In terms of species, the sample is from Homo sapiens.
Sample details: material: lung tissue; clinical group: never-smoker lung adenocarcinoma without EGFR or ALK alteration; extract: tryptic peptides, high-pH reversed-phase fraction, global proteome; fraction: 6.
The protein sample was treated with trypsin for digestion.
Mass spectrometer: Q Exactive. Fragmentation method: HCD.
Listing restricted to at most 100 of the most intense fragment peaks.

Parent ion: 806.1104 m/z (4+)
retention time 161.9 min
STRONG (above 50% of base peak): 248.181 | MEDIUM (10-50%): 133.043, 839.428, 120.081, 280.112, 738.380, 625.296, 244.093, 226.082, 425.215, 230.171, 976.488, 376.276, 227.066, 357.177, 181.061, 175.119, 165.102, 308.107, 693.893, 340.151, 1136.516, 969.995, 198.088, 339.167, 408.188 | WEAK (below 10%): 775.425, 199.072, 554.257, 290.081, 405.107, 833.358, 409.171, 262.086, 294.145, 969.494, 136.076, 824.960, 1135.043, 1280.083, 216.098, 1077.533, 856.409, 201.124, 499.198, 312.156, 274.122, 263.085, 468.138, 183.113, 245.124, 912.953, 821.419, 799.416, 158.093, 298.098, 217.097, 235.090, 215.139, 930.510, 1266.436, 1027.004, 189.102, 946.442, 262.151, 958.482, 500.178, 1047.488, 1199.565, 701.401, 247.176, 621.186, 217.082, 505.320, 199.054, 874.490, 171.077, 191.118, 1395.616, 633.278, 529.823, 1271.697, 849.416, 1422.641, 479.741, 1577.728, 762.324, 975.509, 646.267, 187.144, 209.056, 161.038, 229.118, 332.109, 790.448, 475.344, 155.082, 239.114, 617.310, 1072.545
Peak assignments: 120.081 (imm F), 133.043 (imm C(cam)), 136.076 (imm Y), 158.093 (y1-NH3), 175.119 (y1), 230.171 (cleaved tag), 245.124 (y2-NH3), 262.151 (y2), 332.109 (int(DTD)), 405.107 (int(C(+57.02)ED)), 408.188 (y3-NH3), 425.215 (y3), 468.138 (int(C(+57.02)FC(+57.02))), 479.741 (y8-H2O(2+)), 554.257 (y4), 625.296 (y5), 738.380 (y6), 821.419 (y7-H2O), 839.428 (y7), 958.482 (y8-H2O), 976.488 (y8), 1136.516 (y9), 1395.616 (y11), 1577.728 (y13-H2O)
Best candidate: (+229.16)-QDLC(+57.02)FC(+57.02)EDTDLLSC(+57.02)VC(+57.02)HTLAEYSR, good
Mods: a TMT 6/10/11-plex tag on the N-terminus, carbamidomethylation on C4, carbamidomethylation on C6, carbamidomethylation on C14 and carbamidomethylation on C16
Error: -0.4 ppm
Bond coverage: 10 of 23
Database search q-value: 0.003
Protein match: Mucin-5AC (MUC5AC, P98088)
Residues: 293-316
Species: Homo sapiens
Residues the ladder does not order: Q1-S13, C14-V15